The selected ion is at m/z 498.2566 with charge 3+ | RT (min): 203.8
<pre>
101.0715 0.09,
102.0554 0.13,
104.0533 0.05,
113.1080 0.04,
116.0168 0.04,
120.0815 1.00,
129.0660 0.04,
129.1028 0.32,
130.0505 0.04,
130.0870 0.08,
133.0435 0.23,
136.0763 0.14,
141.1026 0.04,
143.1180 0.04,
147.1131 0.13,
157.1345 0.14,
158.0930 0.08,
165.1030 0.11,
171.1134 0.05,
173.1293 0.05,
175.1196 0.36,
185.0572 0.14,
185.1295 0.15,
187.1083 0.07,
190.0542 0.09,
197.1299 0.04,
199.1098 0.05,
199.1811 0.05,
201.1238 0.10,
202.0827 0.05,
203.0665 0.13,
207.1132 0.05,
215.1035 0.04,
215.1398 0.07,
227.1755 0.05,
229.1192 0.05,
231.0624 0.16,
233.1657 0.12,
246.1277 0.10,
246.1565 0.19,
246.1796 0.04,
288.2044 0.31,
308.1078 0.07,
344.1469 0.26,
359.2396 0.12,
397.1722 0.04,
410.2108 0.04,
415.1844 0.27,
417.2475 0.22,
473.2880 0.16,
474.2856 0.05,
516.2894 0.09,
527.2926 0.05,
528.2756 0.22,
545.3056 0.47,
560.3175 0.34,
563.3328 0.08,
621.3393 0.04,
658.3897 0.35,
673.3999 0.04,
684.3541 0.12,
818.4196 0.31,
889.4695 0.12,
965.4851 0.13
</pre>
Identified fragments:
175.1196,y_1 +R
288.2044,y_2 +L
417.2475,y_3 +E
545.3056,y_4 +Q
658.3897,y_5 +L
818.4196,y_6 +C(+57.02)
965.4851,y_7 +F
231.0624,b_2 +DD
344.1469,b_3 +L
415.1844,b_4 +A
158.0930,y_1-17
527.2926,y_4-18
397.1722,b_4-18
203.0665,a_2
157.1345,int LA-28
185.1295,int LA
201.1238,int DL-28
229.1192,int DL
308.1078,int FC(+57.02)
101.0715,immonium Q
102.0554,immonium E
120.0815,immonium F
133.0435,immonium C(cam)
Peptide call: DDLALFC(+57.02)LQELR
Confidence: near certain
PTMs: carbamidomethylation on C7
Formula: C65H105N17O21S
Matched intensity: 58%
Bond coverage: 10 of 11
Protein: ER membrane protein complex subunit 2 (EMC2, Q15006)
Observed mass: 1491.748 Da

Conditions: In terms of species, the sample is from Homo sapiens. The sample: material: colorectal tissue, microdissected cells (FFPE); clinical group: cancer. Digestion enzyme: trypsin. The spectra were recorded with HCD fragmentation.